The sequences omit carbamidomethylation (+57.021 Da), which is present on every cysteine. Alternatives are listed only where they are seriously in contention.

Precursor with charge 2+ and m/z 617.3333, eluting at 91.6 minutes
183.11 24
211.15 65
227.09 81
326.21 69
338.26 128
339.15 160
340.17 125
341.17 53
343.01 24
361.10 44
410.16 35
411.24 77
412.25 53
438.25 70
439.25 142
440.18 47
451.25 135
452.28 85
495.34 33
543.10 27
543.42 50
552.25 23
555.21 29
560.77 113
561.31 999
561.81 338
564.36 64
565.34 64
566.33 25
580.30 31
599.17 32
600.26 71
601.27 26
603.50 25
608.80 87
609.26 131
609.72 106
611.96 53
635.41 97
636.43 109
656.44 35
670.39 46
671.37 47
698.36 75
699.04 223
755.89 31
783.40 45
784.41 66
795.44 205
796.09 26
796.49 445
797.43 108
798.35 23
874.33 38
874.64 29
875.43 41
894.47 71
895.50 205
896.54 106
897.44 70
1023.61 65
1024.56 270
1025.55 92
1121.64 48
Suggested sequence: LPEVCALIYR
ID confidence: 99%
Modifications: only the fixed ones; Calculated monoisotopic mass: 1232.6587 Da; Precursor mass error: -5.4 ppm; Share of listed intensity explained: 26%; Bond coverage: 8 of 9; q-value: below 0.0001; Precursor neutral mass: 1232.652 Da
Peak identities:
| m/z | ion |
|---|---|
| 795.44 | y6 |
| 439.25 | b4 |
| 451.25 | y3 |
| 338.26 | y2 |
| 340.17 | b3 |
| 560.77 | y9(2+) |
| 896.54 | b8 |
| 635.41 | y5 |
| 411.24 | a4 |
| 894.47 | y7 |
| 897.44 | b8 M+1 |
| 1023.61 | y8 |
| 211.15 | b2 |
| 564.36 | y4 |
| 440.18 | b4 M+1 |
| 670.39 | b6 |
| 783.40 | b7 |
| 599.17 | b5 |
| 183.11 | a2 |

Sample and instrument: The sample is from Prymnesium parvum. Conditions of this sample: strain: 12B1; material: lyophilized cell pellet; extract: tryptic peptides (urea/SDS lysate). The sample was digested using trypsin. Instrument and fragmentation method: Orbitrap Fusion, CID. Fragment masses are of low resolution, good to about 0.5 m/z.